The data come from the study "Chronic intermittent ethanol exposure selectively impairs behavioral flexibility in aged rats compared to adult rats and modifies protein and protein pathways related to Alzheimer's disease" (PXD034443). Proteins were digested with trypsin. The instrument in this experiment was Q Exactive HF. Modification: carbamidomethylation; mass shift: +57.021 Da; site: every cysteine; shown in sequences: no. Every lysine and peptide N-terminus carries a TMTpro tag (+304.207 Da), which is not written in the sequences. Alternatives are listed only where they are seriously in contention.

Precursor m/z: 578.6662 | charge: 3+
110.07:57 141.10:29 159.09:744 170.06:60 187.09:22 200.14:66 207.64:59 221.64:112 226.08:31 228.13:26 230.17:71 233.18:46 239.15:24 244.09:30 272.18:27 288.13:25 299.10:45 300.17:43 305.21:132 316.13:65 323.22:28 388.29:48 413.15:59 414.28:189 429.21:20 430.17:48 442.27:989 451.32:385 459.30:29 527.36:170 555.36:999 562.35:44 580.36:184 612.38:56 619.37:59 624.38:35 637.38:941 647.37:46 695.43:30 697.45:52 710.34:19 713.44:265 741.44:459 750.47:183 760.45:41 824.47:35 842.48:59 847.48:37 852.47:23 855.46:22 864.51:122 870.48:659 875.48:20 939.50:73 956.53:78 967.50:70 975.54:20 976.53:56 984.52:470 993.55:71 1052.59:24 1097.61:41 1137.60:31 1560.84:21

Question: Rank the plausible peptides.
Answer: HLWENLGEK (near certain, 99%)

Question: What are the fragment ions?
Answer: 110.07 [Imm-H]; 159.09 [Imm-W]; 200.14 [NL-28 internal]; 221.64 [b1(2+)]; 226.08 [EN-18 internal]; 228.13 [NL internal]; 244.09 [EN internal]; 272.18 [LW-28 internal]; 288.13 [WE-28 internal]; 300.17 [LW internal]; 305.21 [intact tag]; 316.13 [WE internal]; 414.28 [a1]; 429.21 [LWE internal]; 430.17 [WEN internal]; 442.27 [b1]; 451.32 [y1]; 527.36 [a2]; 555.36 [b2]; 562.35 [y2-18]; 580.36 [y2]; 619.37 [y3-18]; 637.38 [y3]; 713.44 [a3]; 741.44 [b3]; 750.47 [y4]; 842.48 [a4]; 847.48 [y5-17]; 852.47 [b4-18]; 864.51 [y5]; 870.48 [b4]; 956.53 [a5]; 967.50 [b5-17]; 975.54 [y6-18]; 976.53 [y6-17]; 984.52 [b5]; 993.55 [y6]; 1097.61 [b6]; 1137.60 [b7-17]